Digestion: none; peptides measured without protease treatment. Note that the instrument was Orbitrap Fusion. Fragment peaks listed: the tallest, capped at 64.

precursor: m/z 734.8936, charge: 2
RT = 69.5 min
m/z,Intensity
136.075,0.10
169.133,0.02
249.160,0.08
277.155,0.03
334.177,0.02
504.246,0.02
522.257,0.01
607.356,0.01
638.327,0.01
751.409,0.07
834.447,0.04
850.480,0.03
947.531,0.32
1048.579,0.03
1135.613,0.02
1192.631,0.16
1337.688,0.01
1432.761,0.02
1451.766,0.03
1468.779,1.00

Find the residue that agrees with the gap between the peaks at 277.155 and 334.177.
A residue mass of 57.021, that of glycine (G), matches the observed gap of 57.022.

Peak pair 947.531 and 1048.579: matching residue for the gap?
The gap amounts to 101.048; the matching residue is threonine (T) at residue mass 101.048.

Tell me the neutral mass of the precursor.
It comes to 1467.773 Da, via (m/z − 1.00728) × 2.

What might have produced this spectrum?
YLGSTPVGSGVYRL [confident]

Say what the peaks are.
607.356 [y5] | 751.409 [y7] | 850.480 [y8] | 947.531 [y9] | 1048.579 [y10] | 1135.613 [y11] | 1192.631 [y12] | 277.155 [b2] | 334.177 [b3] | 522.257 [b5] | 1337.688 [b13] | 504.246 [b5-H2O] | 249.160 [a2] | 1468.779 [p] | 136.075 [immonium Y]